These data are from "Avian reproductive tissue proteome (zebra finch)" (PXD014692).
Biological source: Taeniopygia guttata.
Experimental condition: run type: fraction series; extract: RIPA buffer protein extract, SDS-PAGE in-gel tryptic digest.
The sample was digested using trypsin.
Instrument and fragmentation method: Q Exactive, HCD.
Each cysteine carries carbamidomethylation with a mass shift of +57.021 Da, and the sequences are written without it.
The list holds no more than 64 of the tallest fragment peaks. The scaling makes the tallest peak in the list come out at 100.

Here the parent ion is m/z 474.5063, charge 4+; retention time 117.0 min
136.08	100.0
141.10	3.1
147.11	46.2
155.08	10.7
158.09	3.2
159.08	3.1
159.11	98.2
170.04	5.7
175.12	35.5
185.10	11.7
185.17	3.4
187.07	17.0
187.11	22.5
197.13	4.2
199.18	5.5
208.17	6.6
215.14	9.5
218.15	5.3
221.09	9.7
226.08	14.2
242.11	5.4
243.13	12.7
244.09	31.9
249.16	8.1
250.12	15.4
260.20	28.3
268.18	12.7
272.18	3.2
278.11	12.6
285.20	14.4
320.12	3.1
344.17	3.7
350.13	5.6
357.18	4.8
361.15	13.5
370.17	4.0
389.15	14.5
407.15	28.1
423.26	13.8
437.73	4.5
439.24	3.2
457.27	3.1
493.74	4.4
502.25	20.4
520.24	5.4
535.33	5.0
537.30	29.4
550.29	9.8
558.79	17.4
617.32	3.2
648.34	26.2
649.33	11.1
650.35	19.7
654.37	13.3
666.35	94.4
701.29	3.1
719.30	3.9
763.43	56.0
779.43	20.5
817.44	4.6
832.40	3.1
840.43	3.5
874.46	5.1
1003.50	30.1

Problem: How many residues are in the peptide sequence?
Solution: The peptide is 16 residues long.

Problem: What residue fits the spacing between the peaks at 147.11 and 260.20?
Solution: Gap of 113.09 observed, consistent with residue mass 113.08 for leucine or isoleucine (L/I).

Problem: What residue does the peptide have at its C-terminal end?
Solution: Lysine, written K.

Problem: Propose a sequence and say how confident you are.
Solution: KRPGSQYGELIENYIK (99%)

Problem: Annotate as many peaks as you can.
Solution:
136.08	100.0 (Y immonium)
141.10	3.1 (n/a)
147.11	46.2 (y1)
155.08	10.7 (internal PG)
158.09	3.2 (n/a)
159.08	3.1 (internal GE-CO)
159.11	98.2 (n/a)
170.04	5.7 (n/a)
175.12	35.5 (n/a)
185.10	11.7 (n/a)
185.17	3.4 (n/a)
187.07	17.0 (internal GE)
187.11	22.5 (n/a)
197.13	4.2 (n/a)
199.18	5.5 (n/a)
208.17	6.6 (n/a)
215.14	9.5 (internal EL-CO)
218.15	5.3 (n/a)
221.09	9.7 (internal YG)
226.08	14.2 (internal EN-H2O)
242.11	5.4 (internal PGS)
243.13	12.7 (internal EL)
244.09	31.9 (internal EN)
249.16	8.1 (n/a)
250.12	15.4 (internal NY-CO)
260.20	28.3 (y2)
268.18	12.7 (b2-NH3)
272.18	3.2 (n/a)
278.11	12.6 (internal NY)
285.20	14.4 (b2)
320.12	3.1 (n/a)
344.17	3.7 (n/a)
350.13	5.6 (internal YGE)
357.18	4.8 (internal IEN)
361.15	13.5 (n/a)
370.17	4.0 (internal PGSQ)
389.15	14.5 (internal ENY-H2O)
407.15	28.1 (internal ENY)
423.26	13.8 (y3)
437.73	4.5 (b8^2)
439.24	3.2 (n/a)
457.27	3.1 (n/a)
493.74	4.4 (b9-NH3^2)
502.25	20.4 (b9^2)
520.24	5.4 (internal IENY)
535.33	5.0 (n/a)
537.30	29.4 (y4)
550.29	9.8 (b10-NH3^2)
558.79	17.4 (b10^2)
617.32	3.2 (n/a)
648.34	26.2 (y5-H2O)
649.33	11.1 (n/a)
650.35	19.7 (n/a)
654.37	13.3 (b6)
666.35	94.4 (y5)
701.29	3.1 (n/a)
719.30	3.9 (n/a)
763.43	56.0 (n/a)
779.43	20.5 (y6)
817.44	4.6 (b7)
832.40	3.1 (n/a)
840.43	3.5 (n/a)
874.46	5.1 (b8)
1003.50	30.1 (b9)

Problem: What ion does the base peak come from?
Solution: m/z 136.08 corresponds to Y immonium, i.e. the immonium ion of tyrosine.

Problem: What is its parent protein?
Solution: UMP-CMP kinase (CMPK1, H0ZE11), residues 43 to 58.